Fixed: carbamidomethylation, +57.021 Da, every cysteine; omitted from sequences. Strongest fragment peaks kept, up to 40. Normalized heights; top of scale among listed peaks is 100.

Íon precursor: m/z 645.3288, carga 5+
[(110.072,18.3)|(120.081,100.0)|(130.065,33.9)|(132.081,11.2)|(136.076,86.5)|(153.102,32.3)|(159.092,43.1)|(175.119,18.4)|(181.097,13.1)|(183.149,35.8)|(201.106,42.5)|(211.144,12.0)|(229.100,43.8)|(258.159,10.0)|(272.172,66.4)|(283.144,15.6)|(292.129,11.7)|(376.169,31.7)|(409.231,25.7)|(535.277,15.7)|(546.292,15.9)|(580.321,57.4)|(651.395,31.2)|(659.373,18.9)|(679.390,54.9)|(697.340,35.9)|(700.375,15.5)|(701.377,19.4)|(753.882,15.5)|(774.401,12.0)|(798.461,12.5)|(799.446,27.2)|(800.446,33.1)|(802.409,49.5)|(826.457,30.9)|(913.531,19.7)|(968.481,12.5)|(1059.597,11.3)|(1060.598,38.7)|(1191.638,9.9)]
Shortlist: {"RTPPAGVFYQGWSATPIAN[-17.0265]GSLGHDIHHPR": 0.35, "anything else": 0.65}
Measured neutral mass: 3221.608 Da
Peak assignments: y1 175.119 | y2 272.172 | y3 409.231 | y4 546.292 | y5 659.373 | y6 774.401 | y8 968.481 | y13++ 697.340 | y14++ 753.882 | y15++ 802.409 | y15+++ 535.277 | b2 258.159 | b6 580.321 | b7 679.390 | b8 826.457 | a7 651.395 | a8 798.461 | int PI-CO 183.149 | int PI 211.144 | int YQ 292.129 | imm H 110.072 | imm F 120.081 | imm Y 136.076 | imm W 159.092

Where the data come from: Digestion protease: trypsin. The measurements used Q Exactive as the mass spectrometer and HCD for fragmentation.